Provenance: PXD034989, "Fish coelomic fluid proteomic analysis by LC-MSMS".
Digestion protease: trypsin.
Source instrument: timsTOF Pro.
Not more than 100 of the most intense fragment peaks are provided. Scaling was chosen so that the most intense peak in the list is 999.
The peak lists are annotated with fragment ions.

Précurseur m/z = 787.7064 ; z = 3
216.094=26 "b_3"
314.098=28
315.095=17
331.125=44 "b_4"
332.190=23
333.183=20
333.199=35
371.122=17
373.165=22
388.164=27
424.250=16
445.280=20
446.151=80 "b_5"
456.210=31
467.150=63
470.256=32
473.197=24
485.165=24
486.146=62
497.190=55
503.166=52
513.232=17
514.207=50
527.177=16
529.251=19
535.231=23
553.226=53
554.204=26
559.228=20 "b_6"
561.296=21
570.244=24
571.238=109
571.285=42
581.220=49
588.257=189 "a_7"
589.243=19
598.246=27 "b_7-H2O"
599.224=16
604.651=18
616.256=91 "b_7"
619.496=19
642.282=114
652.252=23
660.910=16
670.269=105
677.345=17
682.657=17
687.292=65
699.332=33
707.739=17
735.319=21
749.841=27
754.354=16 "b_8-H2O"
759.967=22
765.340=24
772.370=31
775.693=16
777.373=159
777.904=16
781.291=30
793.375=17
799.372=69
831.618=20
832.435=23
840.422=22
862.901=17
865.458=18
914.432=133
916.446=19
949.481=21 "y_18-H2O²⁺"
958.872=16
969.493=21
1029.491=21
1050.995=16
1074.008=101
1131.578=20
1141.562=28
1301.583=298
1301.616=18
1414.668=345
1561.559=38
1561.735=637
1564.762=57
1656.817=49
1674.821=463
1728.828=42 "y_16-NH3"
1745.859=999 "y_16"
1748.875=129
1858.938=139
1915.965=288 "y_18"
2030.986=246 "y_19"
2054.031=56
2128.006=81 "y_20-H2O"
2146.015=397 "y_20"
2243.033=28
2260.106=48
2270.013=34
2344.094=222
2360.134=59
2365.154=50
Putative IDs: {"GASDDLGRVNLEQSASETGTEPK": "80%"}
Neutral mass: 2360.097 Da